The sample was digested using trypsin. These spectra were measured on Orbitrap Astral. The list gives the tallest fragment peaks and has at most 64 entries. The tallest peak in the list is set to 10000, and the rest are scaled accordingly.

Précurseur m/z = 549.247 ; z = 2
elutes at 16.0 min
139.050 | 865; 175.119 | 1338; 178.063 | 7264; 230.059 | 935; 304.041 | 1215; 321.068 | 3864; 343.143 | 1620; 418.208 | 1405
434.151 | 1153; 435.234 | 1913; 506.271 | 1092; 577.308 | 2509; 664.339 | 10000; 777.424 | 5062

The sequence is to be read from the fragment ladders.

Charge 2+ and m/z 549.247 put the neutral mass of the precursor at 1096.479 Da.

Reading the y ions from the C-terminus, with water plus a proton (19.018) as the start:
y1 175.119: +156.101 = R
y3 435.234: +260.115 = possibly L/I + M(+15.99), or P + Y (order not shown)
y4 506.271: +71.037 = A
y5 577.308: +71.037 = A
y6 664.339: +87.031 = S
y7 777.424: +113.085 = L/I
Step from the last y ion to MH+: 320.06 = tentatively C(+57.02) + C(+57.02)

Reading the b ions from the N-terminus, with a proton (1.007) as the start:
b2 321.068: +320.061 = tentatively C(+57.02) + C(+57.02)
b3 434.151: +113.083 = L/I

These steps get as far as <320.061>LSAA<260.115>R, leaving the gaps open. Read L as L or I.

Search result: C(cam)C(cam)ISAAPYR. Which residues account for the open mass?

320.061 = C(cam)C(cam) (calculated 320.061)
260.115 = PY (calculated 260.116)
Whole peptide: calculated 1096.479 Da, measured 1096.479.

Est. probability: 0.99
Assignments: 175.119: y1, 321.068: b2, 418.208: y3-NH3, 434.151: b3, 435.234: y3, 506.271: y4, 577.308: y5, 664.339: y6, 777.424: y7